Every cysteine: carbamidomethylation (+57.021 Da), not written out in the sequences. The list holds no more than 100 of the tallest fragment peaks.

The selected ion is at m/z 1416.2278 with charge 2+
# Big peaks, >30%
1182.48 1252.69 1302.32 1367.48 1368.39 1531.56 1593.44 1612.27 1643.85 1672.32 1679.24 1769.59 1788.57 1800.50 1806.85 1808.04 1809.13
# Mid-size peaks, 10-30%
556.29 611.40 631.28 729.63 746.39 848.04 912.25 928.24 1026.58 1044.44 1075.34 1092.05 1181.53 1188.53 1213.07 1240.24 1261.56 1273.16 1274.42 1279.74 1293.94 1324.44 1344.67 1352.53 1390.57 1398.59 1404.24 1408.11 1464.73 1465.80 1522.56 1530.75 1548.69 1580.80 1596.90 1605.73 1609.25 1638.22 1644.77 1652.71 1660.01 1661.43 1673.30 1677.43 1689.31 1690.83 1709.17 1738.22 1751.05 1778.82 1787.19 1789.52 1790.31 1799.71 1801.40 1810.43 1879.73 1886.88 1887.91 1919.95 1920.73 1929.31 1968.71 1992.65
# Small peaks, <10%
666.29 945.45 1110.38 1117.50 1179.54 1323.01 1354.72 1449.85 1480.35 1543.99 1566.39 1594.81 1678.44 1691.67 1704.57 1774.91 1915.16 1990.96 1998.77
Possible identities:
#1 LDLAGELEAIYLYDAHVQATDNVVAK: confident
PTMs: none; Precursor mass error: +0.8 ppm; Matched intensity: 32%; Backbone bonds with an ion: 12 of 25; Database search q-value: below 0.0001; Order taken from the database: L1-D2, L3-E8, Q18-A19, T20-K26
Ions assigned: y7 = 746.39 | y9 +QA = 945.45 | y10 +V = 1044.44 | y11 +H = 1181.53 | y12 +A = 1252.69 | y13 +D = 1367.48 | y14 +Y = 1530.75 | y15 +L = 1643.85 | y16 +Y = 1806.85 | y17 +I = 1919.95 | y18 +A = 1990.96 | y24(2+) = 1302.32 | b9 = 912.25 | b11 +IY = 1188.53 | b13 +LY = 1464.73 | b17 = 1886.88 | y10-H2O = 1026.58 | y13 iso1 = 1368.39 | b13 iso1 = 1465.80 | y15 iso1 = 1644.77 | y16 iso1 = 1808.04 | b17 iso1 = 1887.91

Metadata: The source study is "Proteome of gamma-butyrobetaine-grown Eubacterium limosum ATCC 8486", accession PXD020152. The sample is from Eubacterium limosum. Recorded for this sample: strain: ATCC 8486; genome: CP019962.1; material: cells; treatment: gamma-butyrobetaine as growth substrate; dose: 50 mM; medium: defined anaerobic low salt medium. Protease used: trypsin. Which instrument? Orbitrap Fusion. MS2 resolution: low (0.5 m/z tolerance).